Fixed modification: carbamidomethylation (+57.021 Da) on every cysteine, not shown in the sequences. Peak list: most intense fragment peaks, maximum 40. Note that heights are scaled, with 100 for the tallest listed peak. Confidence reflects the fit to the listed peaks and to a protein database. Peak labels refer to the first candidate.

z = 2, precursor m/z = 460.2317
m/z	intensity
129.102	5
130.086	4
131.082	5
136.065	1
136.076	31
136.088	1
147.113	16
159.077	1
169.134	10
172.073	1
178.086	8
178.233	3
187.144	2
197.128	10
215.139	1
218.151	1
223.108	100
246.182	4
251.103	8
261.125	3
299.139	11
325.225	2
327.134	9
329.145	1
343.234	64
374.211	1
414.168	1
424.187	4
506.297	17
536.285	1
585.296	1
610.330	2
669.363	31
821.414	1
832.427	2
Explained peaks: y1-H2O 129.10, y1-NH3 130.09, immonium Y 136.08, y1 147.11, internal PV-CO 169.13, internal PV 197.13, a2 223.11, y2 246.18, b2 251.10, internal YP 261.13, internal YY-CO 299.14, y3-H2O 325.23, internal YY 327.13, y3 343.23, b3 414.17, internal YYP 424.19, y4 506.30, y5 669.36, y6 832.43
Rank 1: SYYYPVK (prob. 0.99)
Monoisotopic mass: 918.4487 Da; Error: +0.1 ppm; Cleavages seen: 6 of 6; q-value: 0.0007

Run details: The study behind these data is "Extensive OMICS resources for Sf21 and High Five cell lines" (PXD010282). Species in the dataset: Spodoptera frugiperda and Trichoplusia ni. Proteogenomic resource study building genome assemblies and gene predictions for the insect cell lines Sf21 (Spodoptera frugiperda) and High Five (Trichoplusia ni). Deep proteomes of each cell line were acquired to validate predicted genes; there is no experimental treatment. Sample details: strain: High Five; material: cells; extract: tryptic peptides, high pH reversed-phase prefractionated; method: MaxQuant Andromeda peak list, HCD FTMS. Enzymatic digestion was performed using trypsin. Fragments with a clear isotope pattern were recalculated as singly charged ions.